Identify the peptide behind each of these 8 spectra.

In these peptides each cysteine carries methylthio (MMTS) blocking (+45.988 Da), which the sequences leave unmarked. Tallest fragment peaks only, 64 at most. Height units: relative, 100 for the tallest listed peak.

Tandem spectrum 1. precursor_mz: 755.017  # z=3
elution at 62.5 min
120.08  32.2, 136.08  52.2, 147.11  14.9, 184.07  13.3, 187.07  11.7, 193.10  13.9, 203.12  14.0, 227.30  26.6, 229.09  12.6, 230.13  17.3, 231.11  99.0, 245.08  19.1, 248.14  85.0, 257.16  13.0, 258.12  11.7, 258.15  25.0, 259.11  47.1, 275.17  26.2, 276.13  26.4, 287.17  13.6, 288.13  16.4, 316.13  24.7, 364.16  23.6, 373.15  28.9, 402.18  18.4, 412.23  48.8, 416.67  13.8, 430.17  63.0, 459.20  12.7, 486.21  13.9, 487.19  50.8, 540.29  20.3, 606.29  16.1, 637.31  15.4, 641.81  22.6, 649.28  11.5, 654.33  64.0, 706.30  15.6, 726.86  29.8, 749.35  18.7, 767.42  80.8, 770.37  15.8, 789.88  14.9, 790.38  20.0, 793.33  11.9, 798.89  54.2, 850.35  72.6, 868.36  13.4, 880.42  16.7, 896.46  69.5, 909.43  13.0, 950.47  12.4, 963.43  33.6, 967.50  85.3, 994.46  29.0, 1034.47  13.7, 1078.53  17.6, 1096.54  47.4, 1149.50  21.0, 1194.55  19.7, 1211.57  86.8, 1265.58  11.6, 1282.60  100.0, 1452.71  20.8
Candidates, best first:
  QFGGGGYGSGLADEAELNQHQK, 99%
Modified residues: none; Formula: C96H143N29O35; Explained intensity: 85%; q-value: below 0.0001; Protein match: SH3 domain-containing protein 2 (SH3P2, Q8VWF1)
Marked peaks:
| m/z | ion |
|---|---|
| 147.11 | y1 |
| 275.17 | y2 |
| 412.23 | y3 |
| 540.29 | y4 |
| 654.33 | y5 |
| 767.42 | y6 |
| 896.46 | y7 |
| 967.50 | y8 |
| 1096.54 | y9 |
| 1211.57 | y10 |
| 606.29 | y10^2+ |
| 1282.60 | y11 |
| 641.81 | y11^2+ |
| 1452.71 | y13 |
| 726.86 | y13^2+ |
| 770.37 | y14^2+ |
| 798.89 | y15^2+ |
| 880.42 | y16^2+ |
| 994.46 | y20^2+ |
| 276.13 | b2 |
| 868.36 | b10 |
| 257.16 | y2-H2O |
| 258.15 | y2-NH3 |
| 637.31 | y5-NH3 |
| 950.47 | y8-NH3 |
| 1078.53 | y9-H2O |
| 1194.55 | y10-NH3 |
| 1265.58 | y11-NH3 |
| 789.88 | y15-H2O^2+ |
| 790.38 | y15-NH3^2+ |
| 258.12 | b2-H2O |
| 259.11 | b2-NH3 |
| 316.13 | b3-NH3 |
| 373.15 | b4-NH3 |
| 430.17 | b5-NH3 |
| 486.21 | b6-H2O |
| 487.19 | b6-NH3 |
| 649.28 | b7-H2O |
| 706.30 | b8-H2O |
| 793.33 | b9-H2O |
| 850.35 | b10-H2O |
| 963.43 | b11-H2O |
| 1034.47 | b12-H2O |
| 1149.50 | b13-H2O |
| 248.14 | a2 |
| 749.35 | precursor-NH3^3+ |
| 187.07 | internal-AD |
| 229.09 | internal-GGGG |
| 245.08 | internal-DE |
| 120.08 | immonium F |
| 136.08 | immonium Y |

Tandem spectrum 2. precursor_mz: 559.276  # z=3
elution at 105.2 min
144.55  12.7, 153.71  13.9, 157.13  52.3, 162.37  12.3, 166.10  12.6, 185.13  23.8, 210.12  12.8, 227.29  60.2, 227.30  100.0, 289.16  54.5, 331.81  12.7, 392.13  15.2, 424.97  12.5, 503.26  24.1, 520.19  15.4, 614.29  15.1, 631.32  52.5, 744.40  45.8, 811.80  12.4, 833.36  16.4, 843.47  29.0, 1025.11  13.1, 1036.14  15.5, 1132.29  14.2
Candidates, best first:
  ALECIEQVLQVDNR, 90%
Modified residues: only the fixed ones; Formula: C69H118N20O24S2; Explained intensity: 53%; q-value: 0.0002
Marked peaks:
| m/z | ion |
|---|---|
| 289.16 | y2 |
| 503.26 | y4 |
| 631.32 | y5 |
| 744.40 | y6 |
| 843.47 | y7 |
| 185.13 | b2 |
| 833.36 | b7 |
| 614.29 | y5-NH3 |
| 157.13 | a2 |
| 392.13 | internal-LEC |
| 520.19 | internal-CIEQ |

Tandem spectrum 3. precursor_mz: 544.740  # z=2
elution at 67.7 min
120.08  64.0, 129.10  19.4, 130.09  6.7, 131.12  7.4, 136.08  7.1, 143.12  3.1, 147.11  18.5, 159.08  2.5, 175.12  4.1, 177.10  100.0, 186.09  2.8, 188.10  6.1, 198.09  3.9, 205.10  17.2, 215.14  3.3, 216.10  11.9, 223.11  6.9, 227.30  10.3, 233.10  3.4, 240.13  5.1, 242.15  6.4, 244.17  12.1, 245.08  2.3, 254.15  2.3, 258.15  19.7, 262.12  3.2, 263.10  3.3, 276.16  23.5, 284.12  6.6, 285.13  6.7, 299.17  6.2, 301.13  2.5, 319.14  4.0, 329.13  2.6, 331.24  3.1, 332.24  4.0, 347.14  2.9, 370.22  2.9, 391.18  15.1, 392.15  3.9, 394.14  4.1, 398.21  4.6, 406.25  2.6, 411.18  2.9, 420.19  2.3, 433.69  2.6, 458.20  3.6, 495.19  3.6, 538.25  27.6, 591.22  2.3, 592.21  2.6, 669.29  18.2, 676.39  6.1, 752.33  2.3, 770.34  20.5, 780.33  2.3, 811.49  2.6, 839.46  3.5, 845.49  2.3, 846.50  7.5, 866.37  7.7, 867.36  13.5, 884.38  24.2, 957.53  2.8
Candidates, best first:
  GFNTMFDEK, 99%
Modified residues: none; Formula: C48H69N11O16S; Explained intensity: 76%; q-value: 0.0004
Marked peaks:
| m/z | ion |
|---|---|
| 147.11 | y1 |
| 276.16 | y2 |
| 391.18 | y3 |
| 538.25 | y4 |
| 669.29 | y5 |
| 770.34 | y6 |
| 884.38 | y7 |
| 205.10 | b2 |
| 319.14 | b3 |
| 420.19 | b4 |
| 129.10 | y1-H2O |
| 130.09 | y1-NH3 |
| 258.15 | y2-H2O |
| 752.33 | y6-H2O |
| 866.37 | y7-H2O |
| 867.36 | y7-NH3 |
| 433.69 | y7-H2O^2+ |
| 301.13 | b3-H2O |
| 177.10 | a2 |
| 188.10 | internal-NT-CO |
| 198.09 | internal-NT-H2O |
| 216.10 | internal-NT |
| 233.10 | internal-TM |
| 245.08 | internal-DE |
| 262.12 | internal-FN |
| 263.10 | internal-FD |
| 329.13 | internal-NTM-H2O |
| 347.14 | internal-NTM |
| 392.15 | internal-FDE |
| 394.14 | internal-MFD |
| 495.19 | internal-TMFD |
| 120.08 | immonium F |

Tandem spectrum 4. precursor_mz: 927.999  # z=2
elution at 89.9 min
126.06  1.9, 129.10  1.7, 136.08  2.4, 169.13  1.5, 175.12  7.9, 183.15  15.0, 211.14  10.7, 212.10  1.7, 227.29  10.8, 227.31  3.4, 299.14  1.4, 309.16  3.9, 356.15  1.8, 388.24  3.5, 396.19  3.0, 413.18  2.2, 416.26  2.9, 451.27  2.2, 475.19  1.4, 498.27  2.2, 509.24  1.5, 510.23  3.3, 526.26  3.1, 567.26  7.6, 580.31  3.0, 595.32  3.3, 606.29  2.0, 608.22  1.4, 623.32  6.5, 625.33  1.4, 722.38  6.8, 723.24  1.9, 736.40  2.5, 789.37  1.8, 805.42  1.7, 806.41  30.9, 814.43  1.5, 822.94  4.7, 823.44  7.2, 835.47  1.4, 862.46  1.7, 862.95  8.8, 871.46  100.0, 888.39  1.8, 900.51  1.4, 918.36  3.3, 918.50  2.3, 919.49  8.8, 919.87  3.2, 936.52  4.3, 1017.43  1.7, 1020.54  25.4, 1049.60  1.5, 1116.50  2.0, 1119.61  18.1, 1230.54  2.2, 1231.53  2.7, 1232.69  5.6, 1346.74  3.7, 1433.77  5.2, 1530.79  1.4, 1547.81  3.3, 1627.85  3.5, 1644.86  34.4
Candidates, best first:
  IPPNSNLVTIPEEIYR, 99%
Modified residues: none; Formula: C84H135N21O26; Explained intensity: 84%; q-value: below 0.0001
Marked peaks:
| m/z | ion |
|---|---|
| 175.12 | y1 |
| 451.27 | y3 |
| 580.31 | y4 |
| 806.41 | y6 |
| 919.49 | y7 |
| 1020.54 | y8 |
| 1119.61 | y9 |
| 1232.69 | y10 |
| 1346.74 | y11 |
| 1433.77 | y12 |
| 1547.81 | y13 |
| 1644.86 | y14 |
| 822.94 | y14^2+ |
| 871.46 | y15^2+ |
| 211.14 | b2 |
| 623.32 | b6 |
| 736.40 | b7 |
| 835.47 | b8 |
| 936.52 | b9 |
| 1049.60 | b10 |
| 789.37 | y6-NH3 |
| 1530.79 | y13-NH3 |
| 1627.85 | y14-NH3 |
| 814.43 | y14-NH3^2+ |
| 862.46 | y15-H2O^2+ |
| 862.95 | y15-NH3^2+ |
| 606.29 | b6-NH3 |
| 918.50 | b9-H2O |
| 183.15 | a2 |
| 595.32 | a6 |
| 212.10 | internal-PN |
| 299.14 | internal-PNS |
| 309.16 | internal-PPN |
| 356.15 | internal-PEE |
| 396.19 | internal-PPNS |
| 413.18 | internal-PNSN |
| 510.23 | internal-PPNSN |
| 526.26 | internal-PNSNL |
| 625.33 | internal-PNSNLV |
| 136.08 | immonium Y |
| 823.44 | y14^2+ M+1 |

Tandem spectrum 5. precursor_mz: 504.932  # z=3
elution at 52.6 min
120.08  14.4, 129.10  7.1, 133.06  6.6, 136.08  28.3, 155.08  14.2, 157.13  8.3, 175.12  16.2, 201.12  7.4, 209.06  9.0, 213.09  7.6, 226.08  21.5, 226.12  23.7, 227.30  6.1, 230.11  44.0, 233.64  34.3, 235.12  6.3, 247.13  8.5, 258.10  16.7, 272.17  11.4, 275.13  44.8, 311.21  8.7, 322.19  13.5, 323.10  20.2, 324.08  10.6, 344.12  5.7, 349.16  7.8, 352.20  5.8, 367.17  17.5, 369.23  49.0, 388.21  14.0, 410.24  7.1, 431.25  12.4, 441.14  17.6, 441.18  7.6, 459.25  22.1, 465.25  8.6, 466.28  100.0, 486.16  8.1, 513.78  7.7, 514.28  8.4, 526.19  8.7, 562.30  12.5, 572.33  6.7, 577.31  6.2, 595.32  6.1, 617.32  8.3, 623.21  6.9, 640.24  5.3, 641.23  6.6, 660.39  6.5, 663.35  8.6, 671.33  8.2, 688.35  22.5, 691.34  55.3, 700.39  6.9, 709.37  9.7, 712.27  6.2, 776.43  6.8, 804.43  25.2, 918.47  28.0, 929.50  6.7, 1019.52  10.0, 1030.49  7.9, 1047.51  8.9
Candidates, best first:
  YRIEELNEPPPR, 99%
Modified residues: none; Formula: C67H105N19O21; Explained intensity: 44%; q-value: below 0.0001
Marked peaks:
| m/z | ion |
|---|---|
| 175.12 | y1 |
| 272.17 | y2 |
| 369.23 | y3 |
| 466.28 | y4 |
| 233.64 | y4^2+ |
| 595.32 | y5 |
| 709.37 | y6 |
| 562.30 | b4 |
| 691.34 | b5 |
| 804.43 | b6 |
| 918.47 | b7 |
| 1047.51 | b8 |
| 352.20 | y3-NH3 |
| 577.31 | y5-H2O |
| 1030.49 | b8-NH3 |
| 663.35 | a5 |
| 776.43 | a6 |
| 1019.52 | a8 |
| 136.08 | immonium Y |

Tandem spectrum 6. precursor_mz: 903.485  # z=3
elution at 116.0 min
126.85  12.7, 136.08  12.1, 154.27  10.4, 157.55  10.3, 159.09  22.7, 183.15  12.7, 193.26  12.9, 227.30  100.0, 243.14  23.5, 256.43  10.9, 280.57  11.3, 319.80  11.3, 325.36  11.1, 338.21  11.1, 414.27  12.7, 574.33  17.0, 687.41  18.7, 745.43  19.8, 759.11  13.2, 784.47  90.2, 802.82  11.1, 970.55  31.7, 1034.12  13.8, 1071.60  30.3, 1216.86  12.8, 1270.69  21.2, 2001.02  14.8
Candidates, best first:
  ELLSAGFPSPTPIQAQTWPIALQSR, 90%
Modified residues: none; Formula: C124H194N32O36; Explained intensity: 46%; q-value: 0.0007
Marked peaks:
| m/z | ion |
|---|---|
| 574.33 | y5 |
| 687.41 | y6 |
| 784.47 | y7 |
| 970.55 | y8 |
| 1071.60 | y9 |
| 1270.69 | y11 |
| 243.14 | b2 |
| 338.21 | b3-H2O |
| 159.09 | immonium W |

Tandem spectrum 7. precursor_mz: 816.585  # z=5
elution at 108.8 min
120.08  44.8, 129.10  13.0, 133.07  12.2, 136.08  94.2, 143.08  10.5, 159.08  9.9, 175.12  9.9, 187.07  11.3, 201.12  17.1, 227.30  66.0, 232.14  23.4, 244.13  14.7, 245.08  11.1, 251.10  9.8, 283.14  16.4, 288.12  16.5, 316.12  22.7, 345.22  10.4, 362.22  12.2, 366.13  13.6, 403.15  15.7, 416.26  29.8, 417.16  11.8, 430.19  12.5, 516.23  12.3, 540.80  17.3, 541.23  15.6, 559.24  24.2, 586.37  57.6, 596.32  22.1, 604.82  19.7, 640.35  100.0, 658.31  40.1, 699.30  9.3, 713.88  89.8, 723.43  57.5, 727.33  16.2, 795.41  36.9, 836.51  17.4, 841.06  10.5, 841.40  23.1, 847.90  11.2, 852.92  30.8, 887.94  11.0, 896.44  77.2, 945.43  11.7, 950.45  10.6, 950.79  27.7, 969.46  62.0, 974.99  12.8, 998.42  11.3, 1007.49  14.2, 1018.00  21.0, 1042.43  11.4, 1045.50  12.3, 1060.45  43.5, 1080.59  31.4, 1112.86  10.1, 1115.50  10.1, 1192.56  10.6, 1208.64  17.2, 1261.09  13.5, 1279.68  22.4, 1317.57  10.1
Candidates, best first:
  AATGEEVSAEDLGGATVHCTVSGVSDYFAQDELHGLAIGR, 99%
Modified residues: only the fixed ones; Formula: C172H268N48O63S2; Explained intensity: 87%; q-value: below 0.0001
Marked peaks:
| m/z | ion |
|---|---|
| 175.12 | y1 |
| 232.14 | y2 |
| 345.22 | y3 |
| 416.26 | y4 |
| 586.37 | y6 |
| 723.43 | y7 |
| 362.22 | y7^2+ |
| 836.51 | y8 |
| 1080.59 | y10 |
| 540.80 | y10^2+ |
| 1208.64 | y11 |
| 604.82 | y11^2+ |
| 1279.68 | y12 |
| 640.35 | y12^2+ |
| 713.88 | y13^2+ |
| 795.41 | y14^2+ |
| 852.92 | y15^2+ |
| 896.44 | y16^2+ |
| 1018.00 | y19^2+ |
| 1192.56 | y22^2+ |
| 1261.09 | y23^2+ |
| 841.06 | y23^3+ |
| 950.45 | y27^3+ |
| 969.46 | y28^3+ |
| 1045.50 | y30^3+ |
| 143.08 | b2 |
| 244.13 | b3 |
| 430.19 | b5 |
| 559.24 | b6 |
| 658.31 | b7 |
| 945.43 | b10 |
| 1060.45 | b11 |
| 596.32 | y11-NH3^2+ |
| 887.94 | y16-NH3^2+ |
| 283.14 | b4-H2O |
| 541.23 | b6-H2O |
| 727.33 | b8-H2O |
| 1042.43 | b11-H2O |
| 159.08 | internal-TG |
| 187.07 | internal-GE |
| 201.12 | internal-TV |
| 245.08 | internal-ED |
| 288.12 | internal-TGE |
| 316.12 | internal-GEE |
| 366.13 | internal-SDY |
| 403.15 | internal-SAED |
| 417.16 | internal-TGEE |
| 120.08 | immonium F |
| 136.08 | immonium Y |
| 841.40 | y23^3+ M+1 |
| 950.79 | y27^3+ M+1 |

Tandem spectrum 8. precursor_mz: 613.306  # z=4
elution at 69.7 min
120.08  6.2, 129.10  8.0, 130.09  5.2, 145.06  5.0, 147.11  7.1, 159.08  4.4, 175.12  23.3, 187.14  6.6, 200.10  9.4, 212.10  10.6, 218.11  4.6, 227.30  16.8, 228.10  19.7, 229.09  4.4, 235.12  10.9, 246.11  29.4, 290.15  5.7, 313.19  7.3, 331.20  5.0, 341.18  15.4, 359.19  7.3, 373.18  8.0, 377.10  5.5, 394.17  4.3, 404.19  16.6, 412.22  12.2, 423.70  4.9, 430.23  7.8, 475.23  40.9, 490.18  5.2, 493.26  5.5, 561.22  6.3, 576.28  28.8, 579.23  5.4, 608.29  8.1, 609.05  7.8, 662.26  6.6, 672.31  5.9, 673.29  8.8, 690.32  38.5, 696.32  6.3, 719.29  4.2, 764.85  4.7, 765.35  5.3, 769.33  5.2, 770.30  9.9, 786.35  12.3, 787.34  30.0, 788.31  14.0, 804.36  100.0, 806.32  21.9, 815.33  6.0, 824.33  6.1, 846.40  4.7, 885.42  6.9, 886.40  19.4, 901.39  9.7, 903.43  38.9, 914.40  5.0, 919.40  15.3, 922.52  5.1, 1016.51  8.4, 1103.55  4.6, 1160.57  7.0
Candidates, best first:
  HPNILSFLHSTEVETHDGSTTK, 90%
Modified residues: none; Formula: C106H164N30O37; Explained intensity: 13%; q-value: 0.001
Marked peaks:
| m/z | ion |
|---|---|
| 147.11 | y1 |
| 493.26 | y5 |
| 608.29 | y6 |
| 373.18 | y7^2+ |
| 846.40 | y8 |
| 423.70 | y8^2+ |
| 696.32 | y13^2+ |
| 764.85 | y14^2+ |
| 235.12 | b2 |
| 922.52 | b8 |
| 129.10 | y1-H2O |
| 130.09 | y1-NH3 |
| 331.20 | y3-H2O |
| 609.05 | precursor-NH3^4+ |
| 120.08 | immonium F |
| 765.35 | y14^2+ M+1 |

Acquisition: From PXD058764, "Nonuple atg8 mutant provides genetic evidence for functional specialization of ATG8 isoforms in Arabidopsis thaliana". In terms of species, the sample is from Arabidopsis thaliana. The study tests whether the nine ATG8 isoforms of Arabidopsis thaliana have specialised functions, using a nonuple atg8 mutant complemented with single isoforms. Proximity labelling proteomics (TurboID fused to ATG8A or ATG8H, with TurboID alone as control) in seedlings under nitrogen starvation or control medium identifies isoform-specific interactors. Seedlings in ½ MS or nitrogen-free ½ MS overnight, 50 µM biotin 1 h; streptavidin pull-down, on-bead trypsin digestion; nanoLC C18 120 min gradient, Orbitrap Exploris 480 DDA with FAIMS (CV −45/−60/−75 V). Recorded for this sample: strain: Col-0; material: seedlings, 7-day-old; extract: streptavidin pull-down of biotinylated proteins, on-bead trypsin digest. Protein digestion was performed with trypsin. How were the spectra acquired? On Orbitrap Exploris 480, using HCD.